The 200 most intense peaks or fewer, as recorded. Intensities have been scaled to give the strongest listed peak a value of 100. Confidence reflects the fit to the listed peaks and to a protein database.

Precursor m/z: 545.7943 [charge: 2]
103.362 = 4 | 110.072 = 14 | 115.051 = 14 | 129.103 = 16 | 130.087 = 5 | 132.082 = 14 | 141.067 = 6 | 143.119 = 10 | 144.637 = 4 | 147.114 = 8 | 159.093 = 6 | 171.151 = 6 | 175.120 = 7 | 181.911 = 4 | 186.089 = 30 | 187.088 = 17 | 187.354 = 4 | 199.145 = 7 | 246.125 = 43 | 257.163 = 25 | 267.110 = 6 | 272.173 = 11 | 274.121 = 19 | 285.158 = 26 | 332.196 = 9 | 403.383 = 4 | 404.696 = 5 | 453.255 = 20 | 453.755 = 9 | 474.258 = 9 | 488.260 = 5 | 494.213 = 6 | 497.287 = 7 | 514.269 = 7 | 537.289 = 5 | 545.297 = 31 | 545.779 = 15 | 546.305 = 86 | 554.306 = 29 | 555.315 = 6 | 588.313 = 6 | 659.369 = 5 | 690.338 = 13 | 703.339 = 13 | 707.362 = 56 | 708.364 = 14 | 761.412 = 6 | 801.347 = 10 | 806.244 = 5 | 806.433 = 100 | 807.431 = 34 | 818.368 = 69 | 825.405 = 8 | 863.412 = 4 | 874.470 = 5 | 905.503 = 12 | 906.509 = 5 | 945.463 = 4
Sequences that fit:
- GGAVVH[Oxidation]GPQPR | 0.90
Mods: oxidation on H6
Molecular formula: C46H75N17O14
Intensity explained: 47%
Bond coverage: 8 of 10
Protein match: Large ribosomal subunit protein uL4 (rplD, A0A4V0YR38)
Residues: 85-95
Precursor neutral mass: 1089.574 Da
Residues whose order the peaks leave open: P8-Q9
Matched peaks: H immonium (110.072), b2 (115.051), int(VV-28) (171.151), y1 (175.120), b3 (186.089), int(VV) (199.145), a4 (257.163), y2 (272.173), b4 (285.158), y8(2+) (453.255), y8(2+) M+1 (453.755), y4 (497.287), y5 (554.306), y6-17 (690.338), y6 (707.362), y6 M+1 (708.364), y7 (806.433), y7 M+1 (807.431), y8 (905.503), y8 M+1 (906.509)

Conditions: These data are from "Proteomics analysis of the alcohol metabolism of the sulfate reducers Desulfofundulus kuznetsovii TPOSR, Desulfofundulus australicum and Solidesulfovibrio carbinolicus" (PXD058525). Conditions of this sample: material: cells; genotype: wild type; treatment: electron donor: ethanol; dose: 20 mM; medium: sulfate basal medium with cobalt and vitamin B12; time: mid-exponential phase. enzyme=trypsin. Acquisition details: instrument Orbitrap Exploris 480, fragmentation HCD.